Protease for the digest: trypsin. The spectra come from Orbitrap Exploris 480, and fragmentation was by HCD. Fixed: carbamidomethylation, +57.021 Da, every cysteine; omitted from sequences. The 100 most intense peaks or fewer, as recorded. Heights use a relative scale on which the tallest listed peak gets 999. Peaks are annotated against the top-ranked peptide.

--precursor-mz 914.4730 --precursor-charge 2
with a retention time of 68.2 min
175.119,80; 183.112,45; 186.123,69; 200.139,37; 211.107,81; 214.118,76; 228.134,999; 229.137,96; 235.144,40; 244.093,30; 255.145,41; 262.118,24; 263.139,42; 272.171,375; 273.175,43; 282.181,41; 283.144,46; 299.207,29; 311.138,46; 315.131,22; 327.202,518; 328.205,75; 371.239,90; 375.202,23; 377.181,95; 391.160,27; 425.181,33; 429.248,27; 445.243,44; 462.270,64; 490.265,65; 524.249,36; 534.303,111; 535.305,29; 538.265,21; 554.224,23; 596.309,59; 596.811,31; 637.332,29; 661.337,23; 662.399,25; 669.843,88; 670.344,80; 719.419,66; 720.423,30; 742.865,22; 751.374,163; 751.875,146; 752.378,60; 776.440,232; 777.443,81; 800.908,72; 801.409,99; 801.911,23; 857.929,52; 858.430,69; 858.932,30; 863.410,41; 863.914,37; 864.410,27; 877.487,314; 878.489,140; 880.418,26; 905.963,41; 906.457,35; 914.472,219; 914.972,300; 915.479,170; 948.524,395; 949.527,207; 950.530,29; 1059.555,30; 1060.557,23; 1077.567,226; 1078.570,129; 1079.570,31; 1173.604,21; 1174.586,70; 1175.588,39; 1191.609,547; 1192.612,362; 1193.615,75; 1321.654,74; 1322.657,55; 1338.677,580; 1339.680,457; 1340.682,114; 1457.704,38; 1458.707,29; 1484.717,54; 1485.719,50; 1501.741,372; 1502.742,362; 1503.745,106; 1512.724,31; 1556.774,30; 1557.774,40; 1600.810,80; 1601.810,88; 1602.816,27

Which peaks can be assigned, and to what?
y1 = 175.119, internal-GK = 186.123, a2 = 200.139, b2-NH3 = 211.107, internal-NV = 214.118, b2 = 228.134, b2 13C = 229.137, internal-VY-CO = 235.144, internal-NE = 244.093, y2-NH3 = 255.145, internal-FN = 262.118, internal-VY = 263.139, y2 = 272.171, y2 13C = 273.175, internal-YF-CO = 283.144, a3 = 299.207, internal-YF = 311.138, internal-NEA = 315.131, b3 = 327.202, b3 13C = 328.205, y3 = 371.239, internal-NVY = 377.181, internal-FNE = 391.160, internal-YFN = 425.181, a4 = 462.270, b4 = 490.265, internal-NVYF = 524.249, y4 = 534.303, y4 13C = 535.305, internal-YFNE = 554.224, y11^2 = 596.309, y11^2 13C = 596.811, b5 = 637.332, y5 = 662.399, y12^2 = 669.843, y12^2 13C = 670.344, y6 = 719.419, y6 13C = 720.423, y13-NH3^2 = 742.865, b6 = 751.374, b6 13C = 752.378, y7 = 776.440, y7 13C = 777.443, y14^2 = 800.908, y14^2 13C = 801.409, y14^2 13C2 = 801.911, y15^2 = 857.929, y15^2 13C = 858.430, y15^2 13C2 = 858.932, y8 = 877.487, y8 13C = 878.489, b7 = 880.418, precursor-NH3^2 = 905.963, precursor-NH3^2 13C = 906.457, precursor^2 = 914.472, precursor^2 13C = 914.972, precursor^2 13C2 = 915.479, y9 = 948.524, y9 13C = 949.527, y9 13C2 = 950.530, y10-H2O = 1059.555, y10-H2O 13C = 1060.557, y10 = 1077.567, y10 13C = 1078.570, y10 13C2 = 1079.570, y11-H2O = 1173.604, y11-NH3 = 1174.586, y11-NH3 13C = 1175.588, y11 = 1191.609, y11 13C = 1192.612, y11 13C2 = 1193.615, y12-NH3 = 1321.654, y12-NH3 13C = 1322.657, y12 = 1338.677, y12 13C = 1339.680, y12 13C2 = 1340.682, b13 = 1457.704, b13 13C = 1458.707, y13-NH3 = 1484.717, y13-NH3 13C = 1485.719, y13 = 1501.741, y13 13C = 1502.742, y13 13C2 = 1503.745, b14 = 1556.774, b14 13C = 1557.774, y14 = 1600.810, y14 13C = 1601.810, y14 13C2 = 1602.816

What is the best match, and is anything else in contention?
INVYFNEATGGKYVPR
ID confidence: 99%
Alternative assignments: none close

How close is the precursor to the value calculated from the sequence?
Calculated m/z: 914.4730; error: 0.0 ppm.